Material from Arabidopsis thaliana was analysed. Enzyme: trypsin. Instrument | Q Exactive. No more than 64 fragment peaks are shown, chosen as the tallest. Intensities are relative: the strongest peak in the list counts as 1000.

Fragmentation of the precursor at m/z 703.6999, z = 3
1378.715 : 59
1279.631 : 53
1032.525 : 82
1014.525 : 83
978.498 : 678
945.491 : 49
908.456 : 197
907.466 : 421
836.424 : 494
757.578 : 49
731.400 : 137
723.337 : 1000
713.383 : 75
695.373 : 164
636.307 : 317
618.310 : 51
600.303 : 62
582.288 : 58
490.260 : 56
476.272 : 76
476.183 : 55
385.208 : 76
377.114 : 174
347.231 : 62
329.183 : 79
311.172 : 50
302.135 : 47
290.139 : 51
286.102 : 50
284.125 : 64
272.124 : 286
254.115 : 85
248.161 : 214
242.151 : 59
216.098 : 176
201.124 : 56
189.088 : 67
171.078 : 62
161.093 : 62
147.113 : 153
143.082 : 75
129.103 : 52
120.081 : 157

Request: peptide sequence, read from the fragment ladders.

At charge 3+, a precursor m/z of 703.6999 gives a neutral mass of 2108.078 Da.

y ladder, read from the C-terminal end, beginning with water plus a proton (19.018):
y1 147.113: +128.095 = K
y2 248.161: +101.048 = T
y3 347.231: +99.070 = V
y4 476.272: +129.041 = E
y5 636.307: +160.035 = C(+57.02)
y6 723.337: +87.030 = S
y7 836.424: +113.087 = L/I
y8 907.466: +71.042 = A
y9 978.498: +71.032 = A
y? 1279.631: +301.133 = a gap that this step does not resolve
y? 1378.715: +99.084 = V
From the last y ion to the whole peptide (MH+): 730.37 = a gap that this step does not resolve

b series, N-terminal residue first, counted from a proton (1.007):
b2 189.088: +188.081 = a gap that fits G + M, or S + T (order open)
b3 290.139: +101.051 = T
b5 490.260: +200.121 = a gap that fits L/I + S, or T + V (order open)
b6 618.310: +128.050 = Q
b7 731.400: +113.090 = L/I
b9 945.491: +214.091 = a gap that fits D + V (order open)
b10 1032.525: +87.034 = S

From b 945.491, y 1279.631 and the neutral mass: 115.03 = D
From b 1032.525, y 978.498 and the neutral mass: 99.07 = V

Result: [gap 188.081]T[gap 200.121]QLVDSVAALSC[Carbamidomethyl]EVTK, incomplete where a mass is shown. Leu and Ile weigh the same, so both are written L.

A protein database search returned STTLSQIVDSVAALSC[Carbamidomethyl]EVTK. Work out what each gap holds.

188.081 Da is ST, whose residues add up to 188.080.
200.121 Da is LS, whose residues add up to 200.116.
The peptide's calculated mass is 2108.067 Da.

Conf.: 99%
Matched peaks: y1-H2O = 129.103, int AA = 143.082, y1 = 147.113, a2 = 161.093, b2-H2O = 171.078, b2 = 189.088, int LS = 201.124, int SQ = 216.098, int QI = 242.151, y2 = 248.161, b3-H2O = 272.124, int VDS-H2O = 284.125, b3 = 290.139, int VDS = 302.135, int LSQ-H2O = 311.172, int LSQ = 329.183, y3 = 347.231, int SC[Carbamidomethyl]E = 377.114, b4-H2O = 385.208, int SC[Carbamidomethyl]EV = 476.183, y4 = 476.272, b5 = 490.260, b6-H2O = 600.303, b6 = 618.310, y5 = 636.307, b7-H2O = 713.383, y6 = 723.337, b7 = 731.400, y7 = 836.424, y8 = 907.466, b9 = 945.491, y9 = 978.498, b10-H2O = 1014.525, b10 = 1032.525, y12 = 1279.631, y13 = 1378.715